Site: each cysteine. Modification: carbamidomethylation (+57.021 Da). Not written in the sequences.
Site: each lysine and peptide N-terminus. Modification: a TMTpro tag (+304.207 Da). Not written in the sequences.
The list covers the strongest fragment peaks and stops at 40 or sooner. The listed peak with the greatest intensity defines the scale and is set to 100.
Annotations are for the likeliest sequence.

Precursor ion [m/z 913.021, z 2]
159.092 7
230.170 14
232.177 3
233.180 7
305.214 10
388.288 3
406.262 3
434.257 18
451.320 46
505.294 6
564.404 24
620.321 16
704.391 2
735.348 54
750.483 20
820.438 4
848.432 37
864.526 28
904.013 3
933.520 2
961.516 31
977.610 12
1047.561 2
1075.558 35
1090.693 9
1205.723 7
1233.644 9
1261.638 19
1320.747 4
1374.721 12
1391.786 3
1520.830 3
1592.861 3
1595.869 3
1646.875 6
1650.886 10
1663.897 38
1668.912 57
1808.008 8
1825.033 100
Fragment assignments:
imm. W 159.092
whole tag 305.214
a1 406.262
b1 434.257
y1 451.320
b2 505.294
y2 564.404
b3 620.321
b4 735.348
y3 750.483
a5 820.438
b5 848.432
y4 864.526
prec-18(2+) 904.013
a6 933.520
b6 961.516
y5 977.610
a7 1047.561
b7 1075.558
y6 1090.693
y7 1205.723
a8 1233.644
b8 1261.638
y8 1320.747
b9 1374.721
y9 1391.786
prec 1825.033
First choice: EADDIINWLK 99%
PTMs: only the fixed ones | Formula: C71[13C]14H135N15[15N]4O24 | Monoisotopic mass: 1824.0278 Da | Intensity explained: 77% | Backbone bonds with an ion: 9 of 9 | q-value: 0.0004 | From protein: Protein disulfide-isomerase (P4HB, A0A9F2R4S6) | Position in protein: 126-135 | Protein's organism: Python bivittatus | Observed mass: 1824.027 Da

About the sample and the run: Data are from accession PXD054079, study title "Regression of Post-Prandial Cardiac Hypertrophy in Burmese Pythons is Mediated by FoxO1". Sample from Python bivittatus. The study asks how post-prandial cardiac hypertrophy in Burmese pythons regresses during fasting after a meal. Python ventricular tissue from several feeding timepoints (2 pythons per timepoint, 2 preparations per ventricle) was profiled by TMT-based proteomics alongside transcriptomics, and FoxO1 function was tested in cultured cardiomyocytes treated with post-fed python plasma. The sample: material: heart ventricle tissue; mixed: pooled feeding timepoints (TMT multiplex). Digestion: trypsin. The instrument used was Q Exactive HF-X. Fragments with a clear isotope pattern were recalculated as singly charged ions.